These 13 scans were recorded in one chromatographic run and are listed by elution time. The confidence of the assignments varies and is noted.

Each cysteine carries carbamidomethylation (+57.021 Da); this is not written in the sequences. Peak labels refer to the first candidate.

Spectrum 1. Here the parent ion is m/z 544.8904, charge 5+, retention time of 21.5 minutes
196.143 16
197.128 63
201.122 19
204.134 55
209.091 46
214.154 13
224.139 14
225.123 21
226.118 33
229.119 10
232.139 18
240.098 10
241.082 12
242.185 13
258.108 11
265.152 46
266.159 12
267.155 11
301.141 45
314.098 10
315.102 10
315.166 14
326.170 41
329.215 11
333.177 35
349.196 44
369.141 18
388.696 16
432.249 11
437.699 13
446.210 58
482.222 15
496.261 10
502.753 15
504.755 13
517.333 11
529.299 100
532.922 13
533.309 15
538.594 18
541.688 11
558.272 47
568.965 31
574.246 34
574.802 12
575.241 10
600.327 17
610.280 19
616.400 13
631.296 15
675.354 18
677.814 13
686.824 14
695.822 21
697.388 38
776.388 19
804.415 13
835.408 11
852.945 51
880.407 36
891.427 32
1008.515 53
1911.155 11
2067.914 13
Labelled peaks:
204.134: y(2) +GK
333.177: y(3) +E
432.249: y(4) +V
529.299: y(5) +P
265.152: y(5)++
600.327: y(6) +A
697.388: y(7) +P
349.196: y(7)++
804.415: y(15)++
852.945: y(16)++ +P
568.965: y(16)+++
496.261: y(23)^5
574.246: b(5)
315.166: y(3)-H2O
574.802: y(11)-H2O++
226.118: b(2)-NH3
326.170: internal-PVE
329.215: internal-SIK
Possible peptides:
- NKDTDISIKPEGVREPDKPAPVEGK at M+1 (probable)
Mods: none
Theoretical neutral mass: 2718.4188 Da

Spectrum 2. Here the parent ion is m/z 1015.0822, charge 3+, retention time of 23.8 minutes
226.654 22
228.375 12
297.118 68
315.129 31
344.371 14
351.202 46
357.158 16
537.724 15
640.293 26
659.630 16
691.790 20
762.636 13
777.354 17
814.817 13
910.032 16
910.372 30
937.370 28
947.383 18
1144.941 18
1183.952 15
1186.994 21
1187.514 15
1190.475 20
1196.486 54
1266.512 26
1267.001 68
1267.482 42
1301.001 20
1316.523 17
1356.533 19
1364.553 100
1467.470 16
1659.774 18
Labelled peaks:
351.202: y(3) +FGK
640.293: y(6) +SSD
777.354: y(7) +H
937.370: y(8) +C
1196.486: y(10) +CV
1266.512: y(21)++
1364.553: y(23)++ +PV
315.129: b(3) +EGQ
297.118: b(3)-H2O
357.158: internal-PVC
Possible peptides:
- EGQPVCSQRGECLCGQCVCHSSDFGK at M+1 (probable)
Mods: only the fixed ones
Theoretical neutral mass: 3041.2307 Da

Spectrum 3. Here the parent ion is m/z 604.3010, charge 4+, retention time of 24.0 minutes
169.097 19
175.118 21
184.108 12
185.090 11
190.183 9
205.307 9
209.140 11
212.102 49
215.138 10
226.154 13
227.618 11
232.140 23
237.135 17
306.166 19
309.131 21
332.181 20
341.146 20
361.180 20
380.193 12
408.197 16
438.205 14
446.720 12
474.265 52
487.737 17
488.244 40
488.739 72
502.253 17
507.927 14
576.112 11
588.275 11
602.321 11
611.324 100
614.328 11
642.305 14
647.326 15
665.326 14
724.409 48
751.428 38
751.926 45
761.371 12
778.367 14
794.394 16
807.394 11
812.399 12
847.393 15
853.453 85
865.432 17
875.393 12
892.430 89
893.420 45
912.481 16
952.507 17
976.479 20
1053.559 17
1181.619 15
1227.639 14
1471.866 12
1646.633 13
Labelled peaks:
175.118: y(1) +R
232.140: y(2) +G
361.180: y(3) +E
474.265: y(4) +L
611.324: y(5) +H
306.166: y(5)++
724.409: y(6) +I
853.453: y(7) +E
952.507: y(8) +V
1053.559: y(9) +T
1181.619: y(11) +GA
507.927: y(14)+++ +PNE
892.430: b(8)
446.720: b(8)++
647.326: b(18)+++
761.371: b(7)-NH3
875.393: b(8)-NH3
438.205: b(8)-NH3++
893.420: b(17)-NH3++
184.108: internal-NP-CO
212.102: internal-NP
341.146: internal-PNE
380.193: internal-EIH
Possible peptides:
- RKGEGYSNPNEGATVEIHLEGR at M+1 (probable)
Mods: none
Theoretical neutral mass: 2412.1782 Da

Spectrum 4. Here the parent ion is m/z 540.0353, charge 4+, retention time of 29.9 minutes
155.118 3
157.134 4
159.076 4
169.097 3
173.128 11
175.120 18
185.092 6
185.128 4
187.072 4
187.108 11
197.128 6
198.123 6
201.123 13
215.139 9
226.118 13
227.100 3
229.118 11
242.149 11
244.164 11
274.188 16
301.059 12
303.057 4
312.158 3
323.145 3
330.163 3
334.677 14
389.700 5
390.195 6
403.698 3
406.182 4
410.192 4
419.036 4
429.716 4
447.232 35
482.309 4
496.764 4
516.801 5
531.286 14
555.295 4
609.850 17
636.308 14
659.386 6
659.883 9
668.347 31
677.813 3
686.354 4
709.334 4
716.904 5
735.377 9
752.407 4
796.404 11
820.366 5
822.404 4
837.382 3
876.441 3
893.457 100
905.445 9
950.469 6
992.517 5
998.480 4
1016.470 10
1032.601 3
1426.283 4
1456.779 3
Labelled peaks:
175.120: y(1) +R
274.188: y(2) +V
531.286: y(4) +QE
668.347: y(5) +H
334.677: y(5)++
796.404: y(6) +Q
893.457: y(7) +P
447.232: y(7)++
992.517: y(8) +V
496.764: y(8)++
242.149: b(2) +LQ
950.469: b(9)
389.700: y(6)-H2O++
390.195: y(6)-NH3++
159.076: internal-TG
173.128: internal-TV-CO
197.128: internal-VP
198.123: internal-PQ-CO
201.123: internal-TV
215.139: internal-LT
226.118: internal-PQ
229.118: internal-LD
323.145: internal-NAH
330.163: internal-DLT
Possible peptides:
- LQNAHTGLDLTVPQHQEVR at M+1 (probable)
Mods: none
Theoretical neutral mass: 2155.1134 Da

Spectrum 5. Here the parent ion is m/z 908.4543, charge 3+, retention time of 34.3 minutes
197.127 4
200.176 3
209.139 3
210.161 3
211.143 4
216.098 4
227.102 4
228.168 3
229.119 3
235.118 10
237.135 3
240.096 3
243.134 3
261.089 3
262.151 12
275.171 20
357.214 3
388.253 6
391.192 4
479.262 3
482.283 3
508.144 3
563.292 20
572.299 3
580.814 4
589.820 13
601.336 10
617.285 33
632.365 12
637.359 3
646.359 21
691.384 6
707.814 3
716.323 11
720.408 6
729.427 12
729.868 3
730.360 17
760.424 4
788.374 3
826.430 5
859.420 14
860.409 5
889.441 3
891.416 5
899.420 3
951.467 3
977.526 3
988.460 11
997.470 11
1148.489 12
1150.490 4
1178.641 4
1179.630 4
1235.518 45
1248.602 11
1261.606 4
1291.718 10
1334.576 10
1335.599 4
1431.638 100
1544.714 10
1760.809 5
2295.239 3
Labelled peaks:
262.151: y(2) +SR
391.192: y(3) +E
617.285: y(5) +PE
730.360: y(6) +L
859.420: y(7) +E
988.460: y(8) +E
1148.489: y(9) +C
1235.518: y(10) +S
1334.576: y(11) +V
1431.638: y(12) +P
716.323: y(12)++
1544.714: y(13) +I
997.470: y(17)++
228.168: b(2) +KV
357.214: b(3) +E
601.336: b(5) +ML
729.427: b(6) +K
482.283: b(8)++ +PH
1178.641: b(10) +SQ
589.820: b(10)++
1291.718: b(11) +I
646.359: b(11)++
707.814: y(12)-NH3++
210.161: b(2)-H2O
211.143: b(2)-NH3
580.814: b(10)-H2O++
637.359: b(11)-H2O++
200.176: a(2)
197.127: internal-PV
216.098: internal-SQ
227.102: internal-PE
229.119: internal-VE
235.118: internal-PH
243.134: internal-EL
261.089: internal-EM
563.292: internal-PHSQI
Possible peptides:
- KVEMLKPHSQIPVSCEELPEESR at M+1 (probable)
Mods: only the fixed ones
Theoretical neutral mass: 2721.3466 Da

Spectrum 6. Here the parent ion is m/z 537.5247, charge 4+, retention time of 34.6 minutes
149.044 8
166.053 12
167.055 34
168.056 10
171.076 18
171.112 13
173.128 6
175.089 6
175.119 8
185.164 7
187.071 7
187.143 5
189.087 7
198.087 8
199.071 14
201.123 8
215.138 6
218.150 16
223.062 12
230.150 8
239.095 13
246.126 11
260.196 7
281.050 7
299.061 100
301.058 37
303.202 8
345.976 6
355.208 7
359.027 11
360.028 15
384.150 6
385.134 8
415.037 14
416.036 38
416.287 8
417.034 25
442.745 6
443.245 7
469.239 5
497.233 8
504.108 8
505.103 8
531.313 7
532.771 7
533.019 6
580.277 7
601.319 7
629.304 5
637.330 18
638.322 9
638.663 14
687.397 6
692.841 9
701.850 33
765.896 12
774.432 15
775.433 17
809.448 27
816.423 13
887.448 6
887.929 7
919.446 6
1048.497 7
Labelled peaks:
218.150: y(2) +AK
355.208: y(3) +H
637.330: y(10)++
701.850: y(11)++ +E
765.896: y(12)++ +K
816.423: y(13)++ +T
601.319: y(15)+++ +GL
201.123: y(2)-NH3
692.841: y(11)-H2O++
198.087: b(2)-H2O
199.071: b(2)-NH3
384.150: b(4)-H2O
385.134: b(4)-NH3
497.233: b(5)-H2O
887.929: b(15)-NH3++
532.771: precursor-H2O++++
533.019: precursor-NH3++++
Possible peptides:
- QSEGLTKEYDRLLEEHAK at M+1 (probable)
Mods: none
Theoretical neutral mass: 2145.0702 Da

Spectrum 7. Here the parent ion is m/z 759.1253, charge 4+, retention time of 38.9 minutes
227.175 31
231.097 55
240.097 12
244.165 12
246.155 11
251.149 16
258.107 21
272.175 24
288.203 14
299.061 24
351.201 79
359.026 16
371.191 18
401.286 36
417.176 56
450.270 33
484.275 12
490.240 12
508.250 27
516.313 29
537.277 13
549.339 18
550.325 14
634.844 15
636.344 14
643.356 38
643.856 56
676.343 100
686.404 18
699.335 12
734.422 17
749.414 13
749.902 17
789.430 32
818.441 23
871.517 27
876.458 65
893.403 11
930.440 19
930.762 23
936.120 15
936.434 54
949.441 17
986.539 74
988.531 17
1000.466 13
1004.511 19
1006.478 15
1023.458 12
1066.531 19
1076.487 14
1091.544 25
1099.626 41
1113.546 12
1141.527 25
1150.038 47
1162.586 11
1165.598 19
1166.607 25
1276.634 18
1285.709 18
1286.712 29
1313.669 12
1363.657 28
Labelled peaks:
288.203: y(2) +IR
401.286: y(3) +I
516.313: y(4) +D
676.343: y(5) +C
789.430: y(6) +L
876.458: y(7) +S
1004.511: y(8) +Q
1091.544: y(9) +S
1162.586: y(10) +A
1276.634: y(11) +N
1363.657: y(12) +S
936.434: y(16)++
1150.038: y(20)++
227.175: b(2) +LI
484.275: b(4) +EQ
734.422: b(6) +IH
537.277: y(9)-H2O++
1141.527: y(20)-NH3++
1006.478: b(18)-NH3++
371.191: internal-IEQ
508.250: internal-EQIH
Possible peptides:
- LIEQIHPSKDENQHSNASQSLCDIIR at M+1 (probable)
Mods: only the fixed ones
Theoretical neutral mass: 3031.4781 Da

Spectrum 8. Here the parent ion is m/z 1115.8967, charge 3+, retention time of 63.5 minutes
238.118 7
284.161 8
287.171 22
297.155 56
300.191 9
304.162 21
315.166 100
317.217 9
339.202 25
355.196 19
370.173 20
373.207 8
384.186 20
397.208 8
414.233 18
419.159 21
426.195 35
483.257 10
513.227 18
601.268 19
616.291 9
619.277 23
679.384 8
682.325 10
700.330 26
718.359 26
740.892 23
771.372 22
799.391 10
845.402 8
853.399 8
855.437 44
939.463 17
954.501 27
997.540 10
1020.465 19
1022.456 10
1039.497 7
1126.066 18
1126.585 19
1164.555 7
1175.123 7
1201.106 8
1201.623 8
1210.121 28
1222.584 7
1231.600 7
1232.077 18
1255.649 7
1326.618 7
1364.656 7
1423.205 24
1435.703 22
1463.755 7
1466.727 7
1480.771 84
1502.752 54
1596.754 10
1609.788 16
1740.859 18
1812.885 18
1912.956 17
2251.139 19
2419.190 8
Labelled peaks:
317.217: y(3) +GIK
718.359: y(7)
855.437: y(8) +H
954.501: y(9) +V
1255.649: y(12) +TTV
1480.771: y(14) +PQ
740.892: y(14)++
1609.788: y(15) +E
1740.859: y(16) +M
1912.956: y(18) +TA
2251.139: y(21) +PLQ
1126.066: y(21)++
2419.190: y(23) +PA
1210.121: y(23)++
315.166: b(3) +NSL
414.233: b(4) +V
300.191: y(3)-NH3
1463.755: y(14)-NH3
1201.106: y(23)-H2O++
1201.623: y(23)-NH3++
297.155: b(3)-H2O
397.208: b(4)-NH3
483.257: b(5)-H2O
287.171: a(3)
284.161: internal-VSP
339.202: internal-PLQ
355.196: internal-VSPA
384.186: internal-SPAQ
426.195: internal-PAQE
Possible peptides:
- NSLVSPAQEPAPLQTAMEPQTTVVHNATDGIK at M+1 (uncertain)
- NSLVSPAQ(+0.98)EPAPLQTAMEPQTTVVHNATDGIK (outside chance)

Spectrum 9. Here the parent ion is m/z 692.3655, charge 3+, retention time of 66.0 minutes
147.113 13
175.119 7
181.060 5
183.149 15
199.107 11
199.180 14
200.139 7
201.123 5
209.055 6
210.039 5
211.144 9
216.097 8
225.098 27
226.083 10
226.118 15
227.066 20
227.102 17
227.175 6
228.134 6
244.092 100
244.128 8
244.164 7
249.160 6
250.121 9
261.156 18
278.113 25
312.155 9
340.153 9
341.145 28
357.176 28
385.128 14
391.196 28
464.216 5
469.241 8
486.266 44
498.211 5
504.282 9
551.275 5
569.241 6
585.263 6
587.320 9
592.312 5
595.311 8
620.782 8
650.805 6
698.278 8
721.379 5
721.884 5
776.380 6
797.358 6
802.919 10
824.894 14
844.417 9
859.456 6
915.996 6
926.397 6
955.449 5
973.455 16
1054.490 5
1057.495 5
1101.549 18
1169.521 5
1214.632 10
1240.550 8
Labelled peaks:
147.113: y(1) +K
261.156: y(2) +N
486.266: y(4) +PQ
587.320: y(5) +T
844.417: y(7) +EQ
973.455: y(8) +E
1101.549: y(9) +K
551.275: y(9)++
1214.632: y(10) +L
721.379: y(12)++ +NL
802.919: y(13)++ +Y
859.456: y(14)++ +I
915.996: y(15)++ +L
244.092: b(2) +DQ
357.176: b(3) +L
244.128: y(2)-NH3
469.241: y(4)-NH3
955.449: y(8)-H2O
226.083: b(2)-H2O
227.066: b(2)-NH3
340.153: b(3)-NH3
216.097: a(2)
199.107: internal-TP
199.180: internal-LI-CO
200.139: internal-NL-CO
226.118: internal-PQ
227.175: internal-LI
228.134: internal-NL
278.113: internal-YN
391.196: internal-IYN
504.282: internal-LIYN
721.884: y(12)++ 13C
Possible peptides:
- DQLIYNLLKEEQTPQNK at M+1 (probable)
Mods: none
Theoretical neutral mass: 2073.0742 Da

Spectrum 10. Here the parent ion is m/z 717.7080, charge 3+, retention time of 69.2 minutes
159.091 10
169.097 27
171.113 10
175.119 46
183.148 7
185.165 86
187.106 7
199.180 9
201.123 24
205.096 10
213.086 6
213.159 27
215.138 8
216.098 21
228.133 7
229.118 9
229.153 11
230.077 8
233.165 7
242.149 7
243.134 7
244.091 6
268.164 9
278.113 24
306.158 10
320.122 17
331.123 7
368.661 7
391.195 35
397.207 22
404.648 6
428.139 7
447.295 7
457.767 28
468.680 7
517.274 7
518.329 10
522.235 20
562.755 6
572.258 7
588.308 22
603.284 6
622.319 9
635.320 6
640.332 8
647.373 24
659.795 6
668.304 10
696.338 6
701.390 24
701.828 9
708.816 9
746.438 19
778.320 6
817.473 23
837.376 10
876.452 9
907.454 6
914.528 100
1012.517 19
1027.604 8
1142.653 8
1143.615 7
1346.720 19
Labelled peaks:
447.295: y(4)
518.329: y(5) +A
647.373: y(6) +E
746.438: y(7) +V
817.473: y(8) +A
914.528: y(9) +P
457.767: y(9)++
1027.604: y(10) +L
1142.653: y(11) +D
1346.720: y(13) +GF
213.159: b(2) +LV
185.165: a(2)
268.164: internal-PAV
320.122: internal-GFD
331.123: internal-SQD
397.207: internal-DLPA
Possible peptides:
- LVSQDNFGFDLPAVEAATKK at M+1 (probable)
Mods: none
Theoretical neutral mass: 2149.1055 Da

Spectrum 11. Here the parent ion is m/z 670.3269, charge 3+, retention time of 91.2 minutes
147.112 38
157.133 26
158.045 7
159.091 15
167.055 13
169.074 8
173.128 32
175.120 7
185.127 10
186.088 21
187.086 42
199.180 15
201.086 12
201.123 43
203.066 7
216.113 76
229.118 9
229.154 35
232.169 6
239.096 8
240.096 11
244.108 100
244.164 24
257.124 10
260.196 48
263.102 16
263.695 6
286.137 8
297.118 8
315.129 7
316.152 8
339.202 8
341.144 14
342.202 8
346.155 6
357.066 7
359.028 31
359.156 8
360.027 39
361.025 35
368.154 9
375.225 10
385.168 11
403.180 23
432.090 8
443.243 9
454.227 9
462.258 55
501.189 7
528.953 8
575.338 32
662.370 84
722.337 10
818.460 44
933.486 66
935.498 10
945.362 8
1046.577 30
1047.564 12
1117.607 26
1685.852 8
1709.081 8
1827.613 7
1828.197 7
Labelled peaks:
147.112: y(1) +K
260.196: y(2) +L
375.225: y(3) +D
462.258: y(4) +S
575.338: y(5) +I
662.370: y(6) +S
818.460: y(8) +GV
933.486: y(9) +D
1046.577: y(10) +L
1117.607: y(11) +A
244.108: b(2) +GW
945.362: b(9)-NH3
216.113: a(2)
157.133: internal-AL-CO
173.128: internal-SI-CO
185.127: internal-AL
186.088: internal-GQ
201.086: internal-AE
201.123: internal-SI
203.066: internal-SD
229.118: internal-LD
257.124: internal-GQA
263.102: internal-FD
286.137: internal-LDG
297.118: internal-EGQ-H2O
315.129: internal-EGQ
316.152: internal-ISD
359.156: internal-DGVS
403.180: internal-SISD
159.091: imm(W)
Possible peptides:
- GWFDAEGQALDGVSISDLK at M+1 (probable)
Mods: none
Theoretical neutral mass: 2006.9585 Da

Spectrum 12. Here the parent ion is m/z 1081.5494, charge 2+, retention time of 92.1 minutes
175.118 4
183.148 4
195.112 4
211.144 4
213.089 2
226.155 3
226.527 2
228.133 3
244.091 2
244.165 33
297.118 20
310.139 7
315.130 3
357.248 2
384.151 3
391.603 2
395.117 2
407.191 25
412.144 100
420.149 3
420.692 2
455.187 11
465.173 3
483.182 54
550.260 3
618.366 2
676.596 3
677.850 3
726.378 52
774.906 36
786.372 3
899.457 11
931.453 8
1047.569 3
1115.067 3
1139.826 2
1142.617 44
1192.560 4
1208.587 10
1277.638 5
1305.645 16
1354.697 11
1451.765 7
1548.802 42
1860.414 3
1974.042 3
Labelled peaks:
244.165: y(2) +PK
357.248: y(3) +L
618.366: y(5) +FN
1142.617: y(10)
1354.697: y(12) +PD
677.850: y(12)++
726.378: y(13)++ +P
1548.802: y(14) +P
774.906: y(14)++
226.155: y(2)-H2O
297.118: b(3)-NH3
412.144: b(4)-NH3
483.182: b(5)-NH3
183.148: internal-IP-CO
195.112: internal-PP
211.144: internal-IP
228.133: internal-NL
244.091: internal-QD
310.139: internal-PPD
315.130: internal-QDA
407.191: internal-PPPD
Possible peptides:
- QGQDAIPPPDPGEQIFNLPK at M+1 (uncertain)
- Q(+0.98)GQDAIPPPDPGEQIFNLPK (outside chance)

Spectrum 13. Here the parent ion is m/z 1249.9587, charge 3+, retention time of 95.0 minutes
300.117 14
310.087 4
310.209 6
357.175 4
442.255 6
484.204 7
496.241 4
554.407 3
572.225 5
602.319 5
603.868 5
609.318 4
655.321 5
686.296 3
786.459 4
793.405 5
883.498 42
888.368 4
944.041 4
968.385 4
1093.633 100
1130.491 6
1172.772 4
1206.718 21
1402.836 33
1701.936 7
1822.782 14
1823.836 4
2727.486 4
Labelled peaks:
602.319: y(5)
786.459: y(7) +AL
883.498: y(8) +P
442.255: y(8)++
1093.633: y(10) +PL
1206.718: y(11) +L
603.868: y(11)++
1402.836: y(13) +PV
1701.936: y(16) +PSD
300.117: internal-PSD
310.209: internal-PVL
484.204: internal-PSPSD
496.241: internal-PSDPV
Possible peptides:
- VSEPGTSSQQSDEILSESPSPSDPVLPLPALIQEGR at M+1 (uncertain)

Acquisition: The material is from Homo sapiens. Proteomic study of a single rheumatoid arthritis patient with inadequate response to DMARDs, sampled before and after 4 months of IL6 receptor inhibition with tocilizumab. Five leukocyte populations (CD14, CD4, CD8, CD19, CD56) were isolated by positive enrichment and profiled, with three replicate runs per population and time point. The sample: clinical group: rheumatoid arthritis; material: CD4+ T cells; treatment: tocilizumab; time: 4 months; method: LC-MS/MS Q Exactive. Digested with trypsin. The technique used to fragment the peptides was HCD.